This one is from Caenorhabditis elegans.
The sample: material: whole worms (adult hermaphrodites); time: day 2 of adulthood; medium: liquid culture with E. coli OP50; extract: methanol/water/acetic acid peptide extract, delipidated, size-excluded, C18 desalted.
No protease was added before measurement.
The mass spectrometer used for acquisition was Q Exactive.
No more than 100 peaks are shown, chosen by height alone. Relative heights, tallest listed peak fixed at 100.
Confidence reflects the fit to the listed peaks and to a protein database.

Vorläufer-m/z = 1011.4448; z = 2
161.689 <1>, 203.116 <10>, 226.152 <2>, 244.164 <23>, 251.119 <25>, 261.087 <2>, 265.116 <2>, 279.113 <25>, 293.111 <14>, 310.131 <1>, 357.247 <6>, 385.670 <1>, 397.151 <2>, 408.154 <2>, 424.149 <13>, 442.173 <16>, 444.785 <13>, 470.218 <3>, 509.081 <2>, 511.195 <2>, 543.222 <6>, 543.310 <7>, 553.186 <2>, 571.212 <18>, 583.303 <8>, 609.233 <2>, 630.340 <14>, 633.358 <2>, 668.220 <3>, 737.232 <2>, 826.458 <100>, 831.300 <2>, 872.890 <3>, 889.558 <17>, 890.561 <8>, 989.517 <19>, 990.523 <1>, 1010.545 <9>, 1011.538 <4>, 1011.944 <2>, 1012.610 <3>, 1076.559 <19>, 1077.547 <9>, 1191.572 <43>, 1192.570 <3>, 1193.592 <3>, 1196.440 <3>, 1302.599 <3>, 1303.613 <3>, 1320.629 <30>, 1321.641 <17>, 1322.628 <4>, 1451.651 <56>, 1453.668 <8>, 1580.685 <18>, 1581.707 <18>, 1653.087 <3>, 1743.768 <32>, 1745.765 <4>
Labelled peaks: 244.16 -> y2, 357.25 -> y3, 543.31 -> y5, 630.34 -> y6, 826.46 -> y8, 989.52 -> y9, 1076.56 -> y10, 1191.57 -> y11, 1320.63 -> y12, 1451.65 -> y13, 1580.69 -> y14, 1743.77 -> y15, 279.11 -> b2, 442.17 -> b3, 571.21 -> b4, 831.30 -> b6, 1196.44 -> b9, 226.15 -> y2-H2O, 1302.60 -> y12-H2O, 251.12 -> a2, 543.22 -> a4, 261.09 -> internal-EM, 265.12 -> internal-YE-CO, 293.11 -> internal-YE, 424.15 -> internal-MYE, 470.22 -> internal-PVSGE, 583.30 -> internal-PVSGEL, 990.52 -> y9 M+1, 1192.57 -> y11 M+1, 1303.61 -> y12-H2O M+1, 1321.64 -> y12 M+1
Peptide: FMYEMEDSYPVSGELPK
Match confidence: 99%
PTMs: none
Elemental formula: C91H132N18O30S2
Backbone bonds with an ion: 12 of 16
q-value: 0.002
Taxon: Caenorhabditis elegans
Precursor neutral mass: 2020.875 Da
Residues the ladder does not order: F1-M2, P10-V11, G13-E14, P16-K17